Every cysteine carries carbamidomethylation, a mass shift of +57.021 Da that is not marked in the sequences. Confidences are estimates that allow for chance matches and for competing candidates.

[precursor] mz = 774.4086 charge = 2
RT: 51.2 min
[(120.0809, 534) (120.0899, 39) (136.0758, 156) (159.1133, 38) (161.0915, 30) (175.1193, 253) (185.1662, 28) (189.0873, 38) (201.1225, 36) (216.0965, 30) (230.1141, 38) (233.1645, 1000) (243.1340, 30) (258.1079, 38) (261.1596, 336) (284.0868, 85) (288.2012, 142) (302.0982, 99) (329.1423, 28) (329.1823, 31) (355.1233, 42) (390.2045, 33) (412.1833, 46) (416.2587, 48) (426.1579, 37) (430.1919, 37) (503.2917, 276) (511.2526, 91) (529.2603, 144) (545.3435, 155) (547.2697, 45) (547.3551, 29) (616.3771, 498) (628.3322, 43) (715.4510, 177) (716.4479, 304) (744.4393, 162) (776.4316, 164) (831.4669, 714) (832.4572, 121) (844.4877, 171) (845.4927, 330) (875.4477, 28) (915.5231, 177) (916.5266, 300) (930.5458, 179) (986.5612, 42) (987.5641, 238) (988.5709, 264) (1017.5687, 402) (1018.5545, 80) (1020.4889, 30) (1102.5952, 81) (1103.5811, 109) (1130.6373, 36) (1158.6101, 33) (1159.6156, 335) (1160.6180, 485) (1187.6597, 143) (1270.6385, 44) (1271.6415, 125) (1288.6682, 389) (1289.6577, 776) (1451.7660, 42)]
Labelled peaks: [(175.1193, "y1 +R"), (288.2012, "y2 +L"), (545.3435, "y5 +GSL"), (616.3771, "y6 +A"), (715.4510, "y7 +V"), (844.4877, "y8 +E"), (915.5231, "y9 +A"), (986.5612, "y10 +A"), (1158.6101, "y12 +GD"), (261.1596, "b2 +FI"), (390.2045, "b3 +E"), (1270.6385, "y13-NH3"), (233.1645, "a2"), (216.0965, "int AGS"), (258.1079, "int DAA"), (284.0868, "int EGD-H2O"), (302.0982, "int EGD"), (329.1823, "int AGSL"), (120.0809, "Imm-F")]
Top candidate: FIEGDAAEVAGSLLR, almost certain
Matched intensity: 35%; Cleavages seen: 10 of 14; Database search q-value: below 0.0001; Species: Amycolatopsis mediterranei; Neutral mass: 1546.803 Da; Stretches of unproven order: F1-I2, G4-D5, G11-L13

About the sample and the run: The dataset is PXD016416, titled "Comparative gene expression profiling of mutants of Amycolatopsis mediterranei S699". Organism(s): Amycolatopsis mediterranei S699. Experimental condition: material: cells. Protein cleavage by trypsin. Spectrometer: Q Exactive.